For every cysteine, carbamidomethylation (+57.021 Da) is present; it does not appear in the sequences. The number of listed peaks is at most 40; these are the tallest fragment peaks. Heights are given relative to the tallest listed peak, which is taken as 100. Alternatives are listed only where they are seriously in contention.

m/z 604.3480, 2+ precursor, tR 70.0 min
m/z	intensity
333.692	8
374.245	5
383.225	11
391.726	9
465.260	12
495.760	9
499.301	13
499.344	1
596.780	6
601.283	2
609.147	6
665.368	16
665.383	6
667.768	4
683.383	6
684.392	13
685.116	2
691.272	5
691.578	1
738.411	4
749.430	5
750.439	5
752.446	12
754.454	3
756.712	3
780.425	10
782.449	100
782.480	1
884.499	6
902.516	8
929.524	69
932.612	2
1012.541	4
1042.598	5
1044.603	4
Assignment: RTVAAPSVFIF, firm, 99%
Modifications: none; Elemental formula: C58H90N14O14; Precursor error: +4.4 ppm; Intensity explained: 65%; Cleavages seen: 6 of 10; Precursor neutral mass: 1206.681 Da; Cleavage: one end was not made by the enzyme
Fragment matches:
391.726  b8++
465.260  b9++
499.301  b5+
665.368  b7-H2O+
683.383  b7+
754.454  a8+
780.425  y7+
782.449  b8+
929.524  b9+
1042.598  b10+

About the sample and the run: Proteolysis: trypsin. MS used: Q Exactive.